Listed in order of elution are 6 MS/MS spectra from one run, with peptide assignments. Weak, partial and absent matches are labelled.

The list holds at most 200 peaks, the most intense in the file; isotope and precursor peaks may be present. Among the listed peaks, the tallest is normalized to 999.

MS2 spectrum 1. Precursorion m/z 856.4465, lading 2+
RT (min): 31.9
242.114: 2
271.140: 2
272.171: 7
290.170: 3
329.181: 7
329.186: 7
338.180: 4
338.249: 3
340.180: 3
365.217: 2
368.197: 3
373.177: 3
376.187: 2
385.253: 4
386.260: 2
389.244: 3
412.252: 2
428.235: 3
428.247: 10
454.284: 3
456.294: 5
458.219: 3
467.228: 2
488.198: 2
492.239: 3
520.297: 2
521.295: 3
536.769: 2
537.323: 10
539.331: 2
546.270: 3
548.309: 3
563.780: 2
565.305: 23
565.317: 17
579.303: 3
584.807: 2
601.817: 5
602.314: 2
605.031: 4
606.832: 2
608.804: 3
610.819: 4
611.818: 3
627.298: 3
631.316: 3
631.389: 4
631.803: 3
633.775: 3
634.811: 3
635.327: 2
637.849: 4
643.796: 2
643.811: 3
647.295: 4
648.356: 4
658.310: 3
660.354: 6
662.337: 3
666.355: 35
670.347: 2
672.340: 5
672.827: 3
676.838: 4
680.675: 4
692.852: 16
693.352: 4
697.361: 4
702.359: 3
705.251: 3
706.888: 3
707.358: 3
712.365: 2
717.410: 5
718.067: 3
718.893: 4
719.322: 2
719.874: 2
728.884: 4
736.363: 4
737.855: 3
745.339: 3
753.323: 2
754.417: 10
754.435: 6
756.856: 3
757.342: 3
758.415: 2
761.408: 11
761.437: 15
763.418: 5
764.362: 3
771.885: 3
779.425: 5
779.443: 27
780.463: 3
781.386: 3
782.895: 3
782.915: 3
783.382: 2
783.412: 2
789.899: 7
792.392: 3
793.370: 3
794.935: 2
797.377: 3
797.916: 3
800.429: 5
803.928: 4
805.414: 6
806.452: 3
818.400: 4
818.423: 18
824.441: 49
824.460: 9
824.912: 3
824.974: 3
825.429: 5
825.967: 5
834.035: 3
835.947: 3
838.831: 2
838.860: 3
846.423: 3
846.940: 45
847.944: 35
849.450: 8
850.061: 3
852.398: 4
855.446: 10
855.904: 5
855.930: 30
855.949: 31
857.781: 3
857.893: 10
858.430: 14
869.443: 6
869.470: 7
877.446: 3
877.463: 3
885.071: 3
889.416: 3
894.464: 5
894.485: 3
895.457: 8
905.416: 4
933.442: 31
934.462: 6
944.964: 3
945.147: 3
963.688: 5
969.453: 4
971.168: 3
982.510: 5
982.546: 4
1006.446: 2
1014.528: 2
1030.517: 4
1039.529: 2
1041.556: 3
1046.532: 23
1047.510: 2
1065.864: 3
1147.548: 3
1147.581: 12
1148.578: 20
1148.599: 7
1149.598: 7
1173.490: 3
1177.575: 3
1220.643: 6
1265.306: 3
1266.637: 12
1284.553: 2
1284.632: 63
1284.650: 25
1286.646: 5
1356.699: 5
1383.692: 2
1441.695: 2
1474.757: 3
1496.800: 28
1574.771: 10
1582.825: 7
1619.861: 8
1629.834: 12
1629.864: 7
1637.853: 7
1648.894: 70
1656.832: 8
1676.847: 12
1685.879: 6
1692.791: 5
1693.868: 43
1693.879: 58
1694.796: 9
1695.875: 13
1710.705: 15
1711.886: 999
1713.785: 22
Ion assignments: y2 at 272.171; b3 at 329.181; y3 at 385.253; b4 at 428.247; y4 at 456.294; y9-H2O²⁺ at 458.219; y9²⁺ at 467.228; y5-CH4SO at 539.331; b11-H2O²⁺ at 546.270; b5 at 565.305; b6-H2O at 648.356; b6 at 666.355; y8-CH4SO at 754.417; y7 at 761.408; b7-H2O at 761.437; b7 at 779.443; y15-H2O²⁺ at 803.928; y8 at 818.423; precursor-CH4SO²⁺ at 824.441; b8-NH3 at 877.446; b8 at 894.464; y9 at 933.442; b9-NH3 at 934.462; y10 at 1046.532; y11 at 1147.581; y12-CH4SO at 1220.643; y12-H2O at 1266.637; y12 at 1284.632; y13 at 1383.692; y14 at 1496.800; precursor at 1711.886
Best candidate: SQLVHTLN(deam)GSAM(ox)ALPR (90%)
Calculated monoisotopic mass: 1710.8723 Da

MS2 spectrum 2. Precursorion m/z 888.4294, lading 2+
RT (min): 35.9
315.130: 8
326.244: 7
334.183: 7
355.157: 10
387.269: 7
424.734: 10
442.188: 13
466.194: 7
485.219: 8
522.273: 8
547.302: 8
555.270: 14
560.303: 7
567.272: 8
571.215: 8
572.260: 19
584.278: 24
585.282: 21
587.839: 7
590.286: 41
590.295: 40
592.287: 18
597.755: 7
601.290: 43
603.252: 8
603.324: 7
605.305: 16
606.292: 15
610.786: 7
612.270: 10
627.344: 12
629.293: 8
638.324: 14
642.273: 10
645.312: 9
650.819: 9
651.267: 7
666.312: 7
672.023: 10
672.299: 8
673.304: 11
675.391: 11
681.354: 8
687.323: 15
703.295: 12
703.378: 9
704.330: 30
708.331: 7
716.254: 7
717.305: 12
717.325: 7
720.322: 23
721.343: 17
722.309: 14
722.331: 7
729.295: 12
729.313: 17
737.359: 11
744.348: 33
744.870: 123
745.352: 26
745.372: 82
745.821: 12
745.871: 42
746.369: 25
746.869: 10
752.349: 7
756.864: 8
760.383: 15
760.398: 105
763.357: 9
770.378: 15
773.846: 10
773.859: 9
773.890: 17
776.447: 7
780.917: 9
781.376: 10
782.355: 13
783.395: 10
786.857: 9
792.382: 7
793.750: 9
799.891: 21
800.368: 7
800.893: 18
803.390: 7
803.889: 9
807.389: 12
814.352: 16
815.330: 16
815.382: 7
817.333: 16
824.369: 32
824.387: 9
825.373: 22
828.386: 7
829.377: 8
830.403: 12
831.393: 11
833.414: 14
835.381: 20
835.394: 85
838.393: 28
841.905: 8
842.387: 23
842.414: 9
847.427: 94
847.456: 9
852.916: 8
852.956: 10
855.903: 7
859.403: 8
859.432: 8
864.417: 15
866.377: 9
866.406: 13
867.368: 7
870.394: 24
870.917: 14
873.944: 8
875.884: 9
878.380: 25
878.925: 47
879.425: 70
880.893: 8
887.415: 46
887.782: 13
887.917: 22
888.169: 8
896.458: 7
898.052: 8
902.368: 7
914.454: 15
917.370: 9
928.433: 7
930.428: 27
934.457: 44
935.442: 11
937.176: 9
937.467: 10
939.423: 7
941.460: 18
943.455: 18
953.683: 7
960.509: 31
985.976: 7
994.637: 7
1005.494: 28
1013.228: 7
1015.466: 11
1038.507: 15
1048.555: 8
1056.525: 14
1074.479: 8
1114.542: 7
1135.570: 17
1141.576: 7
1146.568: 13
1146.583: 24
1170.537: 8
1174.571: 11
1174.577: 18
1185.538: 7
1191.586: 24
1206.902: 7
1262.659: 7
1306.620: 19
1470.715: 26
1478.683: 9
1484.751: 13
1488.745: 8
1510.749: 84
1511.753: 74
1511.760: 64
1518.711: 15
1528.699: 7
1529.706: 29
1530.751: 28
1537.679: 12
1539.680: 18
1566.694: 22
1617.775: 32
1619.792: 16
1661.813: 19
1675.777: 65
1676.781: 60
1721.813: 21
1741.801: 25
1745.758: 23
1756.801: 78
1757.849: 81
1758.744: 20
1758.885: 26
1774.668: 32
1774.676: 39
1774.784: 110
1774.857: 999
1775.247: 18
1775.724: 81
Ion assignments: b6-H2O at 567.272; y5 at 606.292; y12-H2O²⁺ at 687.323; y6-NH3 at 703.295; y6 at 720.322; y14-H2O²⁺ at 781.376; b8-H2O at 824.387; y7 at 833.414; b8 at 842.414; precursor-H2O²⁺ at 879.425; y8 at 934.457; b9 at 943.455; y9 at 1005.494; b10-H2O at 1038.507; b10 at 1056.525; y10-NH3 at 1174.571; y10 at 1191.586; y13 at 1478.683
Best candidate: VPTSAEWATLNTN(deam)NTR (20%); VPTSAEWATLNTNN(deam)TR (15%); VPTSAEWATLN(deam)TNNTR (15%)
Positional isomers that this scan does not fully resolve.

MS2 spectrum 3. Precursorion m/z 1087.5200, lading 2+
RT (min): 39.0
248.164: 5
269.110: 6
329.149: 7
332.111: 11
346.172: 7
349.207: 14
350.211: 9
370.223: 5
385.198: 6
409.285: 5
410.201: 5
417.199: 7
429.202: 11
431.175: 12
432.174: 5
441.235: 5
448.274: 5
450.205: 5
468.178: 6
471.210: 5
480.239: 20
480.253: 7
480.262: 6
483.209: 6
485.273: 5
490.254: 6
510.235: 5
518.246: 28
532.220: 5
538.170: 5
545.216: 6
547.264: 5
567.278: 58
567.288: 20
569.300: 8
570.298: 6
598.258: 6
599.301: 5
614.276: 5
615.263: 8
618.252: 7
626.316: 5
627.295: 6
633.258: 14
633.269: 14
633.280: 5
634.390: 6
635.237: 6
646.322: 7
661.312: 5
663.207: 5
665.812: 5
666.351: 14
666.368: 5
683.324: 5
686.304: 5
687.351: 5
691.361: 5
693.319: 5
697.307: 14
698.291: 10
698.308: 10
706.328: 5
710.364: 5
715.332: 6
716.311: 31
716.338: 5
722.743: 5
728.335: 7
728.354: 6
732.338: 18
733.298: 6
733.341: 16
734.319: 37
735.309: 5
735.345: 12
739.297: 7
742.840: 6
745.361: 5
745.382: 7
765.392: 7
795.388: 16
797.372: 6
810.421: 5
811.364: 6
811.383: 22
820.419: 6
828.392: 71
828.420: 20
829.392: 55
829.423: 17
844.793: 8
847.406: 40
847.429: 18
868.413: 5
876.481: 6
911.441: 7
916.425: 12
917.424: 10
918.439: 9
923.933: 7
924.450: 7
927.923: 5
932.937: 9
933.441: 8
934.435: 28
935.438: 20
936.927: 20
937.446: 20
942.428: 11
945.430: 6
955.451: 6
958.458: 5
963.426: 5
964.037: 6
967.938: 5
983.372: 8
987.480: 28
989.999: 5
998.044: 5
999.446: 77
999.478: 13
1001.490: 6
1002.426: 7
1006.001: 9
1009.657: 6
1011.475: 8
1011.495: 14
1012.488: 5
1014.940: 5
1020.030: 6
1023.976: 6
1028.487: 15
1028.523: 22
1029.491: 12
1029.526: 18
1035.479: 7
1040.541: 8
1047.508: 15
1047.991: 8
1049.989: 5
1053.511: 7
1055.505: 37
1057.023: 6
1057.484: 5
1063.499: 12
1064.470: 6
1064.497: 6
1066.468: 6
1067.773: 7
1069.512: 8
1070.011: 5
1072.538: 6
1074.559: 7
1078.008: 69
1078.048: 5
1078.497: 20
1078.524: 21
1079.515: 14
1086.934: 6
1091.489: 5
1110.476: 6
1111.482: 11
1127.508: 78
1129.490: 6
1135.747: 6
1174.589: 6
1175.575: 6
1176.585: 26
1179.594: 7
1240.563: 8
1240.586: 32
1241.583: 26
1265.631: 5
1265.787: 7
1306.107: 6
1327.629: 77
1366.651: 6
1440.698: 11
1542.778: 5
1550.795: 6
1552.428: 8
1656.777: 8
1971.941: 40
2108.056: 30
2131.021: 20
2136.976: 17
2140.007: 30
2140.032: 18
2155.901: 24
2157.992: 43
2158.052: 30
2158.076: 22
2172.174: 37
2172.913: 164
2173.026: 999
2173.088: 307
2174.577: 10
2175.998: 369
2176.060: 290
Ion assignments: y2 at 248.164; y3 at 349.207; y4 at 480.253; b5 at 518.246; y5 at 567.278; b6-H2O at 615.263; b6 at 633.269; y6 at 666.351; a7 at 706.328; b7-H2O at 716.311; b7 at 734.319; y7 at 795.388; b8 at 847.406; b9-H2O at 916.425; b9-H2O iso1 at 917.424; y17-H2O²⁺ at 927.923; b9 at 934.435; b9 iso1 at 935.438; y17²⁺ at 936.927; y8 at 942.428; y9 at 999.446; y19-NH3²⁺ at 1028.487; b10 at 1047.508; precursor-H2O²⁺ at 1078.524; y10-NH3 at 1110.476; y10 at 1127.508; b11 at 1175.575; y11-CH4SO at 1176.585; y11 at 1240.586; y11 iso1 at 1241.583; y12 at 1327.629; y13 at 1440.698; y15 at 1656.777; y18 at 1971.941
Best candidate: TTVTDN(deam)TLSLQGM(ox)EVSMTTK (98%)
Calculated monoisotopic mass: 2173.0130 Da

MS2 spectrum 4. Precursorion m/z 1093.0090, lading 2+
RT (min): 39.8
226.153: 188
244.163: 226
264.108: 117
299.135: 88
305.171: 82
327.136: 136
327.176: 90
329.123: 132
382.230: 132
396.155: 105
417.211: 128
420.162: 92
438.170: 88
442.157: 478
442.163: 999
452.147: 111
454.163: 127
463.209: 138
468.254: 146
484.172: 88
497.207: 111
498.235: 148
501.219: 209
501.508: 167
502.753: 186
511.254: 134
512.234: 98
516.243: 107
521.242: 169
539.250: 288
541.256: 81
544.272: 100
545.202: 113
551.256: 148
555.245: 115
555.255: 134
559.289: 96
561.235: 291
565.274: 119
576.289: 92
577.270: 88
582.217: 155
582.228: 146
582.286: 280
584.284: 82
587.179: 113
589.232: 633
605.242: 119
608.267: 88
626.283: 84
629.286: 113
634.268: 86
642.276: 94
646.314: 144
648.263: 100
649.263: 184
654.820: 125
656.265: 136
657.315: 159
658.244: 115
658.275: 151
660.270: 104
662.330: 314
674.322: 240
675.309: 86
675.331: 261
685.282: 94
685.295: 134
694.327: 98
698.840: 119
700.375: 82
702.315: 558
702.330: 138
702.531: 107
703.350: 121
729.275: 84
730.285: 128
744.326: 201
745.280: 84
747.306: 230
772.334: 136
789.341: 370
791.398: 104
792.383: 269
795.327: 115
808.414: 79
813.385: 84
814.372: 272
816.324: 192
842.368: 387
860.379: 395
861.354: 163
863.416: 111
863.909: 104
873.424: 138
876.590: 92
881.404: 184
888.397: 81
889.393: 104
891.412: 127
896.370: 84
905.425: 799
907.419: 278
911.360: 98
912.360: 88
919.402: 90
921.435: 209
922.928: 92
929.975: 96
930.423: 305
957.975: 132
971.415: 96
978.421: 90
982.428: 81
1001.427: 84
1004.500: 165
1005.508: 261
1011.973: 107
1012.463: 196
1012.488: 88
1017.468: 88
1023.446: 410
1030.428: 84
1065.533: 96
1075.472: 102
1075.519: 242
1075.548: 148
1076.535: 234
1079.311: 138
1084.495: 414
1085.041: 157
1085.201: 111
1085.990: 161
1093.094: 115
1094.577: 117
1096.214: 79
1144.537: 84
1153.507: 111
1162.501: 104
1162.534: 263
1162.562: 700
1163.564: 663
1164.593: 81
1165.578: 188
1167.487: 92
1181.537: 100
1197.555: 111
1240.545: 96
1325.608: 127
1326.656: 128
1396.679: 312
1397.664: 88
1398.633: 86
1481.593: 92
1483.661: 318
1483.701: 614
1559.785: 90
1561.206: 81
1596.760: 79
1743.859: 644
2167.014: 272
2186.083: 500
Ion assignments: y2-H2O at 226.153; y2 at 244.163; a2 at 299.135; b2 at 327.136; b3 at 442.163; y4 at 468.254; y9²⁺ at 502.753; internal YDFL at 539.250; a4 at 561.235; b4 at 589.232; y6 at 662.330; a5 at 674.322; y13²⁺ at 698.840; b5 at 702.315; b6 at 789.341; b7-H2O at 842.368; b7 at 860.379; y16-H2O²⁺ at 863.416; y8-NH3 at 888.397; y8 at 905.425; y17-NH3²⁺ at 921.435; b17²⁺ at 971.415; y9 at 1004.500; b8 at 1023.446; y10 at 1075.519; precursor-NH3²⁺ at 1084.495; y11-H2O at 1144.537; y11 at 1162.562; y11 iso1 at 1163.564; b10 at 1181.537; y12 at 1325.608; y13 at 1396.679; y14 at 1483.701; y15 at 1596.760; y16 at 1743.859
Best candidate: YYDFLSAYSAVNQ(deam)GHSHPK (85%); YYDFLSAYSAVN(deam)QGHSHPK (15%)
Positional isomers that this scan does not fully resolve.
Calculated monoisotopic mass: 2183.9912 Da; Protein: ornithine aminotransferase (rocD, A0A3M7TM28); Taxon: Chryseobacterium nematophagum

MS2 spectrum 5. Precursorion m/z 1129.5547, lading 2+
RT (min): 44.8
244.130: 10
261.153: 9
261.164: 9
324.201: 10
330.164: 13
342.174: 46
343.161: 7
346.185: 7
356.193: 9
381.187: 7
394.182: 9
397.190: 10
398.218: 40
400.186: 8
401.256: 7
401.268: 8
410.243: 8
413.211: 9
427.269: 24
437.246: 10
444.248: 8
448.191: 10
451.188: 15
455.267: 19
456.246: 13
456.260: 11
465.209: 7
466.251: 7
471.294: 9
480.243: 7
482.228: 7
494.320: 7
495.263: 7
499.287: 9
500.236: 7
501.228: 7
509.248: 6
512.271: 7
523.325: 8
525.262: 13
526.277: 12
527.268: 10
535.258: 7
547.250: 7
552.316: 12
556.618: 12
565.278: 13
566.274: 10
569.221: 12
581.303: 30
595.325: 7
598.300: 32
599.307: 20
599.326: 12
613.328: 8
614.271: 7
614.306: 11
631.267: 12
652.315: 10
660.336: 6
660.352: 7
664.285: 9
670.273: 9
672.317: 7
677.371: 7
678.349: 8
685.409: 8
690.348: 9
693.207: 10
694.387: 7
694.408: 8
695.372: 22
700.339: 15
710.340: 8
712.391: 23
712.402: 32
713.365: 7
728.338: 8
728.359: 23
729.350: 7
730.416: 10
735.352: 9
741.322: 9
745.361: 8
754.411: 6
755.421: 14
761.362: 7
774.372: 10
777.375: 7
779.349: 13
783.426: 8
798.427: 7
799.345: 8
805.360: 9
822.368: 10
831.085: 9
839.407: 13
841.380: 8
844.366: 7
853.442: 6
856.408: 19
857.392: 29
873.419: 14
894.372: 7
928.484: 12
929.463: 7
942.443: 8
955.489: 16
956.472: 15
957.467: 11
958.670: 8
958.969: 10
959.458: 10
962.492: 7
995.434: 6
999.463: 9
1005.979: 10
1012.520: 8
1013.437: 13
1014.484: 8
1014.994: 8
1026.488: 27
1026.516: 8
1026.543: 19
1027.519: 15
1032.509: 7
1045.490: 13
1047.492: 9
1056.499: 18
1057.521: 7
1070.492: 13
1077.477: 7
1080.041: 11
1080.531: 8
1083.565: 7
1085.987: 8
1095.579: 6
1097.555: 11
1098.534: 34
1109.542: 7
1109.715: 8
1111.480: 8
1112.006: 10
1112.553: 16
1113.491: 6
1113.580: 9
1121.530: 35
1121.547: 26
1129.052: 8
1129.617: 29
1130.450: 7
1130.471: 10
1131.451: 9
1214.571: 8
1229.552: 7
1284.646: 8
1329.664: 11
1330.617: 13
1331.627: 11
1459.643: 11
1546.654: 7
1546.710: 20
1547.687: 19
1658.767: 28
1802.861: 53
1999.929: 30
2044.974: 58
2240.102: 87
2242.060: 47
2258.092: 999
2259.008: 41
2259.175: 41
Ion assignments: y2-NH3 at 244.130; y2 at 261.153; b3 at 342.174; y3-NH3 at 381.187; y3 at 398.218; a4 at 427.269; b4-H2O at 437.246; b4 at 455.267; b5-NH3 at 495.263; y4-NH3 at 509.248; y4 at 526.277; b6-H2O at 581.303; b6 at 599.326; b7-H2O at 694.387; b7-NH3 at 695.372; b7 at 712.402; y6 at 728.359; y7 at 857.392; b9 at 928.484; y8 at 956.472; y8 iso1 at 957.467; y18²⁺ at 958.969; b19²⁺ at 999.463; b10-NH3 at 1012.520; y19-NH3²⁺ at 1014.484; y19-NH3²⁺ iso1 at 1014.994; y9 at 1027.519; b20-H2O²⁺ at 1047.492; b20²⁺ at 1056.499; y20²⁺ at 1080.041; y10 at 1098.534; b12-NH3 at 1214.571; b13-H2O at 1284.646; y12 at 1330.617; y12 iso1 at 1331.627; y13 at 1459.643; y14 at 1546.710; y19 at 2044.974; precursor at 2258.092
Best candidate: VNQIGSLSETMAAVQ(deam)MAQHNK (70%); VNQIGSLSETMAAVQMAQHNK with an M+1 precursor (20%)
A deamidated peptide is hard to tell from a heavier isotope of the unmodified one.
Protein: Enolase (eno, A0A3M7TCH9); Taxon: Chryseobacterium nematophagum

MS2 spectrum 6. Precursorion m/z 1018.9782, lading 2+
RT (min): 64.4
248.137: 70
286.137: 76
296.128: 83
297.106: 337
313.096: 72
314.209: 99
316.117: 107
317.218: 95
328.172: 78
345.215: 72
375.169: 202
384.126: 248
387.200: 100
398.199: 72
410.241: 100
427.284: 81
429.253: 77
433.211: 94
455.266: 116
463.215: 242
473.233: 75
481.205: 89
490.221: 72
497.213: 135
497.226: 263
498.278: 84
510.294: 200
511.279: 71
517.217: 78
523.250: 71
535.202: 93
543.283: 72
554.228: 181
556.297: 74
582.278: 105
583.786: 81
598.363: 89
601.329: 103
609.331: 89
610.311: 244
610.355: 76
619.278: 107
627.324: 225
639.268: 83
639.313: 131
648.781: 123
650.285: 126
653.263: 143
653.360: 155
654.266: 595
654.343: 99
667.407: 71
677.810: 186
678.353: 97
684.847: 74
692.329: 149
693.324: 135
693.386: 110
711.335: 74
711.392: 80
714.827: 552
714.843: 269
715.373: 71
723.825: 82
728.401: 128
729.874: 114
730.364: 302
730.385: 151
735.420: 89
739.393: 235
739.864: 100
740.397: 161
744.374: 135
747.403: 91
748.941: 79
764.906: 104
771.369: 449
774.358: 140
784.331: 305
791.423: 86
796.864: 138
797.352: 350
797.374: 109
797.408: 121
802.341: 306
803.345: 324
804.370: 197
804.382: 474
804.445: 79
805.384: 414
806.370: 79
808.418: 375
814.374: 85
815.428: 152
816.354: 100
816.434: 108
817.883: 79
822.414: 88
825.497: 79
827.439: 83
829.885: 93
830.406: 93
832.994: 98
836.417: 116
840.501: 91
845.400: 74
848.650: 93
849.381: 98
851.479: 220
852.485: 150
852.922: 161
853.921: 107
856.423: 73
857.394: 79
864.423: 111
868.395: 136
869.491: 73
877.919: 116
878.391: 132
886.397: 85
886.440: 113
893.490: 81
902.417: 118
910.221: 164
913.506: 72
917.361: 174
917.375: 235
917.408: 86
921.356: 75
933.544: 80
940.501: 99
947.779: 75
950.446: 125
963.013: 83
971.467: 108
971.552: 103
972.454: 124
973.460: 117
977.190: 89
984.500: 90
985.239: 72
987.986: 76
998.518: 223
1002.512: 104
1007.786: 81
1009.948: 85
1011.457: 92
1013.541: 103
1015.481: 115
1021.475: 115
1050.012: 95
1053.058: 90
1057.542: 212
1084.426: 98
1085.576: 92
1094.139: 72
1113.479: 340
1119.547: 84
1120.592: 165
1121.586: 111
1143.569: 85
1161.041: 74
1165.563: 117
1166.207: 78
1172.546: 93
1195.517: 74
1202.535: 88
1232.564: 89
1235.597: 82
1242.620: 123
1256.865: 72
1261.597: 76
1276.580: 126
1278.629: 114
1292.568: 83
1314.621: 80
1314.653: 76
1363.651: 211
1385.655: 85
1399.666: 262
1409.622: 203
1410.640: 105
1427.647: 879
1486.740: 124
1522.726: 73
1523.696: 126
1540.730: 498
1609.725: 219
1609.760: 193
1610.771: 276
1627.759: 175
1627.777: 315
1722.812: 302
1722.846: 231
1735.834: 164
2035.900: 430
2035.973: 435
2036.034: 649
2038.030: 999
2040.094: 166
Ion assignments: y2 at 297.106; internal ILS at 314.209; internal PYN at 375.169; y4 at 497.226; y5 at 610.311; b5 at 639.268; b6-H2O at 784.331; b6 at 802.341; b7 at 917.361; b9 at 1113.479; y10 at 1120.592; y10 iso1 at 1121.586; y11 at 1235.597; b12-H2O at 1409.622; b12 at 1427.647; b13-H2O at 1522.726; b13-NH3 at 1523.696; b13 at 1540.730; b14-H2O at 1609.760; b14-H2O iso1 at 1610.771; b14 at 1627.759; b15-H2O at 1722.846
Best candidate: TYPYNYDPVSNILSIYN(deam) (80%)

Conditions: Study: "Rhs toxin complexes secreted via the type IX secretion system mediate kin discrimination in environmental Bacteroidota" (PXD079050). Sample: Chryseobacterium nematophagum. Sample conditions: material: culture supernatant (secreted proteins); time: overnight culture; extract: TCA precipitation. Proteolysis: trypsin. The measurements were made on timsTOF HT.